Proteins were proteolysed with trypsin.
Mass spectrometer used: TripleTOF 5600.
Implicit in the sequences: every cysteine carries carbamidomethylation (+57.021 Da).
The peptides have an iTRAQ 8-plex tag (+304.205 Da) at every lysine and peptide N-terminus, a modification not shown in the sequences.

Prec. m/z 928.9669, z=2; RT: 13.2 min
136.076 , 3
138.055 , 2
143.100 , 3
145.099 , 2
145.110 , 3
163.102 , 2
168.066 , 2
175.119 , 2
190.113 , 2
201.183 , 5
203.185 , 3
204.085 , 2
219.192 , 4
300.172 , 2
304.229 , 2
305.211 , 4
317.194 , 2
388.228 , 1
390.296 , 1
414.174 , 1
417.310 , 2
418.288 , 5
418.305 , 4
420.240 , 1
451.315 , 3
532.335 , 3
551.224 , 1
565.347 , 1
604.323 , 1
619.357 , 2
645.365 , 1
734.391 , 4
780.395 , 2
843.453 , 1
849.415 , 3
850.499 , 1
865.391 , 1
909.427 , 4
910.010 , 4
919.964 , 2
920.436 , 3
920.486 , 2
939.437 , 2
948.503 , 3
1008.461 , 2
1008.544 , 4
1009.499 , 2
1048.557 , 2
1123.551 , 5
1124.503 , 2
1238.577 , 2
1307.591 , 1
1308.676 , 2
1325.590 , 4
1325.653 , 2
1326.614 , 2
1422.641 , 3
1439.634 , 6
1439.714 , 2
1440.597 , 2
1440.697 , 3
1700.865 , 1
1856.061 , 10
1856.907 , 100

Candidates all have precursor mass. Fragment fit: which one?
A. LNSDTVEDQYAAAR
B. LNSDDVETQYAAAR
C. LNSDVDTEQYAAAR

LNSDDVETQYAAAR, candidate B. Totals of matched b and y ions: 10 for A, 14 for B and 12 for C.

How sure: high
Explained peaks: 136.076 [imm Y]; 175.119 [y1+]; 300.172 [y3-NH3+]; 305.211 [cleaved tag]; 317.194 [y3+]; 388.228 [y4+]; 390.296 [a1+]; 418.305 [b1+]; 532.335 [b2+]; 734.391 [b4+]; 780.395 [y7+]; 849.415 [b5+]; 909.427 [y8+]; 919.964 [p-H2O++]; 948.503 [b6+]; 1123.551 [y10+]; 1238.577 [y11+]; 1307.591 [y12-H2O+]; 1325.590 [y12+]; 1422.641 [y13-NH3+]; 1439.634 [y13+]